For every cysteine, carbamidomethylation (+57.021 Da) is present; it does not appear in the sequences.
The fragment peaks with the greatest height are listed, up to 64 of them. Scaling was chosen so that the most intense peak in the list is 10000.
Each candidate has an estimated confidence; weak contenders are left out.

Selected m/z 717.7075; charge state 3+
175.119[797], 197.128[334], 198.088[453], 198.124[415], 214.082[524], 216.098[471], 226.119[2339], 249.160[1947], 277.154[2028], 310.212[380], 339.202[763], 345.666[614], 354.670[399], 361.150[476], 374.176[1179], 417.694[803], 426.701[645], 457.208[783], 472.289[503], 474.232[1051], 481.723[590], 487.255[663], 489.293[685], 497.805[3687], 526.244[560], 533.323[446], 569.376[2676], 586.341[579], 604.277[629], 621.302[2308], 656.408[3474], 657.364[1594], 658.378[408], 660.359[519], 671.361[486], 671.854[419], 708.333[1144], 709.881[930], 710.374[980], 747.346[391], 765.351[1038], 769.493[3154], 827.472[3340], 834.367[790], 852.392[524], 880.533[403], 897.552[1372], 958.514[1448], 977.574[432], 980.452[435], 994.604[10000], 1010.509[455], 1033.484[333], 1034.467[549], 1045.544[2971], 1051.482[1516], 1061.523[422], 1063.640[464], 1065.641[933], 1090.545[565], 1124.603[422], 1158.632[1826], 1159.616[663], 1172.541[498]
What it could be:
  [Acetyl]-M[Oxidation]GGYLFSGSQAPQLSPALLR (90%)
Elemental formula: C96H151N25O29S
Calculated monoisotopic mass: 2150.0830 Da
Precursor mass error: +8.2 ppm
Source protein: F-box/LRR-repeat protein 12 (FBXL12, Q9NXK8)
Position in protein: 76-95
Species: Homo sapiens
Measured neutral mass: 2150.101 Da
Order not shown by the fragments: M1-Q10, P16-L19
Peak assignments: 175.119 (y1); 339.202 (int(PQL)); 489.293 (y9-NH3 2+); 497.805 (y9 2+); 533.323 (y10 2+); 569.376 (y5); 656.408 (y6); 769.493 (y7); 880.533 (y8-NH3); 897.552 (y8); 977.574 (y9-NH3); 994.604 (y9); 1065.641 (y10)

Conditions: The sample under study is from Homo sapiens. Deep proteome profiling of two hepatocellular carcinoma cell lines, Hep3B and MHCC97H, for the Chinese Human Proteome Project covering chromosomes 1, 8 and 20. Each cell line lysate was digested and separated into 24 fractions, and each was analysed in two technical replicates. Sample details: run type: fraction series; strain: Hep3B; material: cells; health: hepatocellular carcinoma; method: Q Exactive, data-dependent LC-MS/MS; fraction: fraction 19. Fragmentation by HCD.